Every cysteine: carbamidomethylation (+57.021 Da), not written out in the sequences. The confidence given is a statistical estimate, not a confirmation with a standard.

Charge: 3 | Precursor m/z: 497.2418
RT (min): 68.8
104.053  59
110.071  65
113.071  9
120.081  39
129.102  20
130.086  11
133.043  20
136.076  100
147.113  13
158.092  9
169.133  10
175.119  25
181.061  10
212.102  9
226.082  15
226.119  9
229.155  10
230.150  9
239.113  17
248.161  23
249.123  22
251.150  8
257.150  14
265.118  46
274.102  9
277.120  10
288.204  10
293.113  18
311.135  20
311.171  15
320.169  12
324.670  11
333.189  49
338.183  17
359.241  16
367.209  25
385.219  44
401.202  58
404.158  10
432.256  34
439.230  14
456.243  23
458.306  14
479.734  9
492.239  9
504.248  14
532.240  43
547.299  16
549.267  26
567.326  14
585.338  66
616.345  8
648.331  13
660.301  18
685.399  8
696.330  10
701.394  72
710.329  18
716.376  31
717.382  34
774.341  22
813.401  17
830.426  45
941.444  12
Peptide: LE(me)SGMQNMSIHTK (good)
Modified residues: methylation on E2
Precursor mass error: -2.0 ppm
Explained intensity: 49%
Bond coverage: 9 of 12
Residues whose order the peaks leave open: L1-E2, S3-G4, S9-I10
Matched peaks: 147.113 y1; 248.161 y2; 385.219 y3; 585.338 y5; 716.376 y6; 830.426 y7; 479.734 y8++; 257.150 b2; 401.202 b4; 532.240 b5; 660.301 b6; 774.341 b7; 129.102 y1-H2O; 130.086 y1-NH3; 230.150 y2-H2O; 367.209 y3-H2O; 567.326 y5-H2O; 813.401 y7-NH3; 941.444 y8-NH3; 229.155 a2; 504.248 a5; 239.113 HT internal; 251.150 IH internal; 320.169 SIH-H2O internal; 338.183 SIH internal; 404.158 SGMQ internal; 439.230 SIHT internal; 104.053 immonium M; 110.071 immonium H

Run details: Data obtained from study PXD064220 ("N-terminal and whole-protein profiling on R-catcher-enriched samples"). The specimen is from Homo sapiens. Recorded for this sample: material: cell line lysate, R-catcher-enriched proteins; treatment: R-catcher pull-down (N-terminal arginylation binder); extract: whole-protein tryptic digest, high-pH RPLC fractionated; fraction: high-pH fraction 11. Enzyme used for proteolysis: trypsin. MS/MS on Q Exactive, fragmentation by HCD.